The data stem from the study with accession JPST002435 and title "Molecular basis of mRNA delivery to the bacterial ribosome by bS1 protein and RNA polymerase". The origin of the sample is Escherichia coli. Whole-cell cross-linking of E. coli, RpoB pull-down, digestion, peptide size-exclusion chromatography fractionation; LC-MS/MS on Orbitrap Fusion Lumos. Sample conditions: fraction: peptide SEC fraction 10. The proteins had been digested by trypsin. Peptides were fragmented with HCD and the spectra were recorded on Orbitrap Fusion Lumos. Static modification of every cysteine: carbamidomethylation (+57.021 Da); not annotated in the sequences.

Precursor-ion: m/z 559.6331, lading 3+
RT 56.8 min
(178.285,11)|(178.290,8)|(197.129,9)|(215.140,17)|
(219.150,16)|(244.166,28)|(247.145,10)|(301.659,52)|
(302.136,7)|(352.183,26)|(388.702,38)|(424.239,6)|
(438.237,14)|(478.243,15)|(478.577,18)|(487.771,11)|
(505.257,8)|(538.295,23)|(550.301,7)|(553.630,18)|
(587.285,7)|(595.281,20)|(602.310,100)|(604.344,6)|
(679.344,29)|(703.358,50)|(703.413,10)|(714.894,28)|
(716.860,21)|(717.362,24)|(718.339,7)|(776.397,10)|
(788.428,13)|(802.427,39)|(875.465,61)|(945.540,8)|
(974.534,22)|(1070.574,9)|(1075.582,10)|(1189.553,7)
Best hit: AIHIDEPVVTPMQAR
Chance of being right: 0.99
Competing matches: none
PTMs: none | Formula: C73H121N21O22S | Monoisotopic mass: 1675.8716 Da | Error: +3.5 ppm | Explained intensity: 64% | Bonds covered: 7 of 14 | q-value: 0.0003 | Species: Escherichia coli | Neutral mass: 1675.877 Da | Residues the ladder does not order: A1-D5, M12-R15
Assigned peaks: 602.310 [y5]; 875.465 [b8]; 301.659 [y5²⁺]; 703.358 [y6]; 802.427 [y7]; 388.702 [b7²⁺]; 679.344 [b6]; 352.183 [y6²⁺]; 538.295 [b10²⁺]; 974.534 [b9]; 553.630 [precursor-H2O³⁺]; 438.237 [b8²⁺]; 487.771 [b9²⁺]; 1075.582 [b10]; 776.397 [b7]; 197.129 [internal-PV]; 505.257 [y4]; 550.301 [b5]